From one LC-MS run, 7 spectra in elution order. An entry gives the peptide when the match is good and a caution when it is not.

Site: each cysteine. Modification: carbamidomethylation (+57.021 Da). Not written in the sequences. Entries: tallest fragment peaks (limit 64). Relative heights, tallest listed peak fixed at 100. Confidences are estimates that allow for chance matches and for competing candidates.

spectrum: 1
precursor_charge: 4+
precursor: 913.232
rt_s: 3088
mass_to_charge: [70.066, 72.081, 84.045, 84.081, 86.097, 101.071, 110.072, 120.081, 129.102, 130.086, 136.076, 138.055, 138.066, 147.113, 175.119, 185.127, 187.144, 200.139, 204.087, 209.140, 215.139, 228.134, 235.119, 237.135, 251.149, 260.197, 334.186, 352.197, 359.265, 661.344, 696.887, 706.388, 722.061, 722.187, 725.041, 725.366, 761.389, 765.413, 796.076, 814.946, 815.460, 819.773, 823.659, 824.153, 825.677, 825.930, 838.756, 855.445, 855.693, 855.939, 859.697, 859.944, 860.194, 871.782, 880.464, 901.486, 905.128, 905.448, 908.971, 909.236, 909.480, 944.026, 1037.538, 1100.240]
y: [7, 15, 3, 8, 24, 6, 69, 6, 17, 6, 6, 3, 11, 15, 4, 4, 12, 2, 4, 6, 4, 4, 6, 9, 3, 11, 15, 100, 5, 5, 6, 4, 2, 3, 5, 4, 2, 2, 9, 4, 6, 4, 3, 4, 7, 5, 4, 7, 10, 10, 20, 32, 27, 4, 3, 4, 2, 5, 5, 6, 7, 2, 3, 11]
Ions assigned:
y1	147.113
y2	260.197
y3	359.265
y9	1037.538
y12(2+)	696.887
y13(2+)	765.413
y14(2+)	814.946
y20(3+)	819.773
y28(3+)	1100.240
y29(4+)	859.697
b2	215.139
b3	352.197
b12(2+)	661.344
b20(3+)	796.076
b21(3+)	838.756
b22(3+)	871.782
y1-H2O	129.102
y1-NH3	130.086
b3-H2O	334.186
a2	187.144
p-NH3(4+)	908.971
internal-QV-CO	200.139
internal-VH-CO	209.140
internal-QV	228.134
internal-HP	235.119
internal-VH	237.135
internal-LH	251.149
immonium P	70.066
immonium V	72.081
immonium E-H2O	84.045
immonium K-NH3	84.081
immonium L/I	86.097
immonium Q	101.071
immonium H	110.072
immonium Y	136.076
y29(4+)+i	859.944
y29(4+)+2i	860.194
Ranked matches:
1) TLHPDLGTDKDKEQWKEVHKQVVESAYEVIK (90%)
Monoisotopic mass: 3648.8788 Da
Share of listed intensity explained: 79%
Backbone bonds with an ion: 13 of 30

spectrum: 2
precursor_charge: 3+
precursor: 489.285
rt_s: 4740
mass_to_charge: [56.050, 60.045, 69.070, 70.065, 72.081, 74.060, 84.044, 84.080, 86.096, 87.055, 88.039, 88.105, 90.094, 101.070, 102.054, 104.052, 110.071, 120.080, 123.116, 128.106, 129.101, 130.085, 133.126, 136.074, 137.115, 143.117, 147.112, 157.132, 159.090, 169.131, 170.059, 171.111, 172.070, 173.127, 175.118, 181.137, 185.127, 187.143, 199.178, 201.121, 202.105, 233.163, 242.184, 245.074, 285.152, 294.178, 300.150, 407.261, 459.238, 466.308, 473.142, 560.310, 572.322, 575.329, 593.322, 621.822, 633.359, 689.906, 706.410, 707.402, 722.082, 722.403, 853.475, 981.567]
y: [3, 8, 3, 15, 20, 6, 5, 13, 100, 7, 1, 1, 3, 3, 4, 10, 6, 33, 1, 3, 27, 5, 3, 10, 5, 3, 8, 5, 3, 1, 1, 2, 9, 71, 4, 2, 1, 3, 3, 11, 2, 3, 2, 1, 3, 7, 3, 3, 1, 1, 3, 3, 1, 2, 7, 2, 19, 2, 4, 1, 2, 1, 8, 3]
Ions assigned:
y1	147.112
y1(2+)	74.060
y2	294.178
y3	407.261
y5	593.322
y6	706.410
y7	853.475
y8	981.567
y11(2+)	633.359
y12(2+)	689.906
b2	201.121
y1-H2O	129.101
y1-NH3	130.085
a1	60.045
a2	173.127
internal-IG-CO	143.117
internal-IG	171.111
internal-GN	172.070
internal-IK	242.184
internal-IGN	285.152
internal-IGE	300.150
immonium E-H2O	84.044
immonium K-NH3	84.080
immonium L/I	86.096
immonium N	87.055
immonium E	102.054
immonium F	120.080
Ranked matches:
1) SIGNIKFIGELFK (50%)
2) SLGNIKFIGELFK (50%)
Leucine and isoleucine cannot be told apart here.

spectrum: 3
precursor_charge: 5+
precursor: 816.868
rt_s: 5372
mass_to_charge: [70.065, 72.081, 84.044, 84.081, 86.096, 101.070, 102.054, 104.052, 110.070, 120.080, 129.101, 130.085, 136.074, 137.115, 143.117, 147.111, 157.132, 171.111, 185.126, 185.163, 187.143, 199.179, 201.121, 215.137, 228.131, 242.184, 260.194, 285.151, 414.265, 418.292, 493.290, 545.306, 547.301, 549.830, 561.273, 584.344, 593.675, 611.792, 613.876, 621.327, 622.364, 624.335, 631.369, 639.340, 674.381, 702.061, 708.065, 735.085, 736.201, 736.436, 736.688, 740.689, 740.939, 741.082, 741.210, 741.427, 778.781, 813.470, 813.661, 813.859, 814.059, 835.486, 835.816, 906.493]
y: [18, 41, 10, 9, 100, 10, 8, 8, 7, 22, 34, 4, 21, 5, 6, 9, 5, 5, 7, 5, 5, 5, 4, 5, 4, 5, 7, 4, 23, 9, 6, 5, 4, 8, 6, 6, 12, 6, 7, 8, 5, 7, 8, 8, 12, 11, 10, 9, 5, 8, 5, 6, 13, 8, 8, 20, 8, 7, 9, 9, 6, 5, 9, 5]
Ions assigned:
y1	147.111
y2	260.194
y5	547.301
y10(2+)	561.273
y11(2+)	611.792
b9(2+)	493.290
b10(2+)	549.830
b11(2+)	613.876
b17(3+)	593.675
b18(3+)	631.369
b19(3+)	674.381
b20(3+)	708.065
b21(3+)	741.082
b22(3+)	778.781
b24(3+)	835.486
y1-H2O	129.101
y1-NH3	130.085
y2-H2O	242.184
b14-NH3(2+)	740.939
internal-LG-CO	143.117
internal-LA-CO	157.132
internal-LG	171.111
internal-LA	185.126
internal-LS	201.121
immonium P	70.065
immonium V	72.081
immonium E-H2O	84.044
immonium K-NH3	84.081
immonium L/I	86.096
immonium Q	101.070
immonium E	102.054
immonium H	110.070
immonium Y	136.074
b24(3+)+i	835.816
Ranked matches:
1) RTKKELASALKSALSGHLETVILGLLKTPAQYDASELK (90%)
Monoisotopic mass: 4079.2994 Da
Share of listed intensity explained: 64%
Backbone bonds with an ion: 15 of 37

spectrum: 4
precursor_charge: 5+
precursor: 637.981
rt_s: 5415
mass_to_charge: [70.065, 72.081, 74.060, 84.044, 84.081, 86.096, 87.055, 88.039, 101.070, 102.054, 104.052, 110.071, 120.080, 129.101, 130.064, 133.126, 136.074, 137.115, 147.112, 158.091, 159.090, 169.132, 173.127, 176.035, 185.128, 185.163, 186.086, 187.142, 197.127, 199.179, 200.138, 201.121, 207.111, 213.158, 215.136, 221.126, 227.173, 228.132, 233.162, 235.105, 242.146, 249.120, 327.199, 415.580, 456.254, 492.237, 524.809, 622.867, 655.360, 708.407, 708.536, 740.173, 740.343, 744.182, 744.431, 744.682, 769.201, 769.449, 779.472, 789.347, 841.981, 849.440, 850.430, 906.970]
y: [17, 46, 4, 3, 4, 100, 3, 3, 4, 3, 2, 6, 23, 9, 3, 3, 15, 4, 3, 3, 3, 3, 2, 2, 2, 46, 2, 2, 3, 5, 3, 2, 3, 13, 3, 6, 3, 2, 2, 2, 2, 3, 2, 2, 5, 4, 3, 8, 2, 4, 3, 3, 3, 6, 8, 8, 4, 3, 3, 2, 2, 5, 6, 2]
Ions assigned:
y1	147.112
y1(2+)	74.060
y9(2+)	524.809
y11(2+)	622.867
y11(3+)	415.580
y14(2+)	779.472
b2	213.158
b3	327.199
y1-H2O	129.101
a2	185.163
internal-PV-CO	169.132
internal-VT-CO	173.127
internal-TL-CO	187.142
internal-PV	197.127
internal-LL-CO	199.179
internal-NL-CO	200.138
internal-VT	201.121
internal-SF-CO	207.111
internal-TL	215.136
internal-LL	227.173
internal-NL	228.132
internal-SF	235.105
internal-LQ	242.146
immonium P	70.065
immonium V	72.081
immonium Q-NH3	84.044
immonium K-NH3	84.081
immonium L/I	86.096
immonium N	87.055
immonium D	88.039
immonium Q	101.070
immonium H	110.071
immonium F	120.080
Ranked matches:
1) LVNLQHLDLLNNKLVTLPVSFAQLKNLK (60%)

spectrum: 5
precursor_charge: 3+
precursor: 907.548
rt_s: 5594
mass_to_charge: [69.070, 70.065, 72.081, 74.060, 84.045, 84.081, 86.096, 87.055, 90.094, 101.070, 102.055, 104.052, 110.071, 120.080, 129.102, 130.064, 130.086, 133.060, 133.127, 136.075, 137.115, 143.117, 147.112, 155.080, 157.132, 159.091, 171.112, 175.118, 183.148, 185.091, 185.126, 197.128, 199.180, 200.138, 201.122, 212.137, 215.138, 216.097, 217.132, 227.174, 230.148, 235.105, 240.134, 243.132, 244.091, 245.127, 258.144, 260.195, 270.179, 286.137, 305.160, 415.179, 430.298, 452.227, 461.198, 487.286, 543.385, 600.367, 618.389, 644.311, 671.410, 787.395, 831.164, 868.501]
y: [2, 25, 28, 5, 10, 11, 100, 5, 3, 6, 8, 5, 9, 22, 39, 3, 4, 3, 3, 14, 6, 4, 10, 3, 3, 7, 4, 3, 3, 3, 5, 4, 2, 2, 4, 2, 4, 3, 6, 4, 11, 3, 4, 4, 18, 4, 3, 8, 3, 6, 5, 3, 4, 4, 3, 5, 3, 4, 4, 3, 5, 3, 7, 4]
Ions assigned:
y1	147.112
y1(2+)	74.060
y2	260.195
y4	430.298
y5	543.385
y11(2+)	618.389
y24(3+)	831.164
b2	230.148
b4	487.286
b5	600.367
b6	671.410
b17(2+)	868.501
y1-H2O	129.102
y1-NH3	130.086
b2-H2O	212.137
b3-NH3(2+)	171.112
internal-LA-CO	157.132
internal-LA	185.126
internal-IL-CO	199.180
internal-LS	201.122
internal-EL-CO	215.138
internal-IL	227.174
internal-KE-H2O	240.134
internal-EL	243.132
internal-KE	258.144
immonium V	72.081
immonium E-H2O	84.045
immonium K-NH3	84.081
immonium L/I	86.096
immonium E	102.055
immonium H	110.071
Ranked matches:
1) TKKELASALKSALSGHLETVILGLLK (90%)
Monoisotopic mass: 2719.6212 Da
Share of listed intensity explained: 63%
Backbone bonds with an ion: 10 of 25

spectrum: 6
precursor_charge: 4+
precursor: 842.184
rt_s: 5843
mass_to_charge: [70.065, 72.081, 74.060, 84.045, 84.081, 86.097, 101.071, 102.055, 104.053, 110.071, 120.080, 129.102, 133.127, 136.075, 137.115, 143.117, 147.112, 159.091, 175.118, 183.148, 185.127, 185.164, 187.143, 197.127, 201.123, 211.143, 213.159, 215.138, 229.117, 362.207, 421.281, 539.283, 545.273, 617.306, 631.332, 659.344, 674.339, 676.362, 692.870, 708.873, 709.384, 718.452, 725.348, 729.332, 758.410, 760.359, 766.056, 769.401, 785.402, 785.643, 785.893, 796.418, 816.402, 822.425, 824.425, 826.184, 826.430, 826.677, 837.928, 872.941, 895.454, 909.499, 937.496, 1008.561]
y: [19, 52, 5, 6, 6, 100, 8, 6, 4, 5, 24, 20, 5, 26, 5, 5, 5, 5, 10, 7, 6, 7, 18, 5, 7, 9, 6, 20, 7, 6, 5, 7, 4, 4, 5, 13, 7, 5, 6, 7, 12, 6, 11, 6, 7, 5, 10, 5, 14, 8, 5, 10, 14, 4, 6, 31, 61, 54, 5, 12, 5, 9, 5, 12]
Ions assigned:
y1	175.118
y14(2+)	816.402
y15(2+)	872.941
y19(3+)	766.056
b2	229.117
b11(2+)	617.306
a2	201.123
p-NH3(4+)	837.928
immonium T	74.060
immonium E-H2O	84.045
immonium K-NH3	84.081
immonium L/I	86.097
immonium E	102.055
immonium M	104.053
immonium F	120.080
immonium Y	136.075
Ranked matches:
1) LDLAGRDLTDYLM[+15.9949]KILTERGYSFTTTAER (60%)

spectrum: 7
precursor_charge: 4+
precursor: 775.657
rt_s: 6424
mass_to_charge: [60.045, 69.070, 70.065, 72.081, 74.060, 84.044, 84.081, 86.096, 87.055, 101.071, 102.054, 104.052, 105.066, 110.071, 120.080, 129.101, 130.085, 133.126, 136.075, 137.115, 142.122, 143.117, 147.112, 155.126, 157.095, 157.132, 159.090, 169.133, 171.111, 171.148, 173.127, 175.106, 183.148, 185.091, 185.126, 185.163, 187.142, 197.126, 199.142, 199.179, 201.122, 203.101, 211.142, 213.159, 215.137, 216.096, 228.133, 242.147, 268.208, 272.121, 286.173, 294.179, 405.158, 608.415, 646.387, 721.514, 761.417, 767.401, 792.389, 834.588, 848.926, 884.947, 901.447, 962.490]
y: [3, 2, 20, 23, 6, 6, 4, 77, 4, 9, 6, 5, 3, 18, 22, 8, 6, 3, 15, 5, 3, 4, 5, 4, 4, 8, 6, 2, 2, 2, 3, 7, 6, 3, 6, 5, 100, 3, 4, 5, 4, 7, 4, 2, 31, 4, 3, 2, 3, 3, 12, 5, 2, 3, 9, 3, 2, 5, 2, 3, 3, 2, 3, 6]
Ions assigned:
y1	147.112
y1(2+)	74.060
y2	294.179
y6	646.387
y7	761.417
y26(3+)	962.490
b2	215.137
b3	286.173
y1-H2O	129.101
y1-NH3	130.085
b2-H2O	197.126
a2	187.142
internal-GV	157.095
internal-IA-CO	157.132
internal-TV-CO	173.127
internal-PL-CO	183.148
internal-IA	185.126
internal-VL-CO	185.163
internal-TV	201.122
internal-PL	211.142
internal-VL	213.159
internal-LN	228.133
immonium P	70.065
immonium V	72.081
immonium E-H2O	84.044
immonium K-NH3	84.081
immonium L/I	86.096
immonium N	87.055
immonium E	102.054
immonium H	110.071
immonium F	120.080
immonium Y	136.075
Ranked matches:
1) TIALNGVEDVRTVLEHYALEDDPLAAFK (60%)

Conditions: Sample origin: Homo sapiens. Proteolysis: trypsin. These are HCD spectra.